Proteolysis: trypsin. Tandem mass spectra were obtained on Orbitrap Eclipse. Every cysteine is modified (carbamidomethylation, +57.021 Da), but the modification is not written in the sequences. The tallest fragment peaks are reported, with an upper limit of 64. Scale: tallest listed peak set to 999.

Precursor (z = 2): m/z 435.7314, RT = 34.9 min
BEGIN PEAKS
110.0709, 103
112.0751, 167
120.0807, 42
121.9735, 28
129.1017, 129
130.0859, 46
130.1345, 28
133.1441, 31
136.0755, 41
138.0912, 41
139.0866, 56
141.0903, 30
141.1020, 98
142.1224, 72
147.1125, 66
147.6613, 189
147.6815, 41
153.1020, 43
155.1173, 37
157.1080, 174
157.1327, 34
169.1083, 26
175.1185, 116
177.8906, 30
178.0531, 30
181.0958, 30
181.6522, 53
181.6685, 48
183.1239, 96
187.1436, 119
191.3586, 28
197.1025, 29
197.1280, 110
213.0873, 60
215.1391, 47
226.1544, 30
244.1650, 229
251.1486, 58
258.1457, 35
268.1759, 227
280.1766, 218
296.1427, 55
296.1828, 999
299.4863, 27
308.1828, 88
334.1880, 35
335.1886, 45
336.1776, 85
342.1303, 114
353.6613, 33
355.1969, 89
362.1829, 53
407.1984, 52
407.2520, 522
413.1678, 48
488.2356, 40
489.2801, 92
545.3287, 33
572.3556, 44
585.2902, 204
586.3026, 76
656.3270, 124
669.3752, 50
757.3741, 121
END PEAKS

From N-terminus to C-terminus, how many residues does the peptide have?
8 residues long.

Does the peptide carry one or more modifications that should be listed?
No, nothing to report.

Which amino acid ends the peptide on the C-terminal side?
K = lysine.

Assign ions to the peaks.
147.1125 = y1, 244.1650 = y2, 488.2356 = y4, 585.2902 = y5, 656.3270 = y6, 757.3741 = y7, 215.1391 = b2, 129.1017 = y1-H2O, 130.0859 = y1-NH3, 226.1544 = y2-H2O, 355.1969 = y3-H2O, 197.1280 = b2-H2O, 187.1436 = a2

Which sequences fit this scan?
ITAPDEPK - 99%

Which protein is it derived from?
UDP-N-acetylglucosamine 1-carboxyvinyltransferase (murA, P9WJM1), residues 74 to 81; it is shared, with other genes numbering 1.

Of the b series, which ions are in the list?
b2.